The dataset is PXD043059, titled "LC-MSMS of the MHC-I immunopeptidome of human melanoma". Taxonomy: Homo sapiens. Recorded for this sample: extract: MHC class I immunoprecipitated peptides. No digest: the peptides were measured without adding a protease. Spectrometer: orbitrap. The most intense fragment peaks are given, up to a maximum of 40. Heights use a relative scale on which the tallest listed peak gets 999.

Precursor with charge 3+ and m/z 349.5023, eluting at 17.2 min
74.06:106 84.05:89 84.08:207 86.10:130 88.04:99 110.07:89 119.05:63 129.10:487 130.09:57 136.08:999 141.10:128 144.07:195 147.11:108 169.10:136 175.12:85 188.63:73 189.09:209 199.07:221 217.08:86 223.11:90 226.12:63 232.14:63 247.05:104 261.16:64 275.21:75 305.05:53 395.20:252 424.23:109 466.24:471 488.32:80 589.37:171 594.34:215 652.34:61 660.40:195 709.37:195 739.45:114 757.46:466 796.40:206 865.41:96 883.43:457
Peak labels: y1 +R at 175.12 | y2 +G at 232.14 | y3 +Y at 395.20 | y4 +A at 466.24 | y5 +K at 594.34 | y6 +D at 709.37 | y7 +S at 796.40 | y8 +S at 883.43 | a2 at 223.11 | imm. K-17 at 84.08 | imm. D at 88.04 | imm. Y at 136.08
Best hit: YSSDKAYGR (99%)
Chemical formula: C45H67N13O16
Precursor error: +2.1 ppm
Intensity explained: 47%
From protein: Ubiquitin carboxyl-terminal hydrolase 36 (USP36, Q9P275)
Protein's organism: Homo sapiens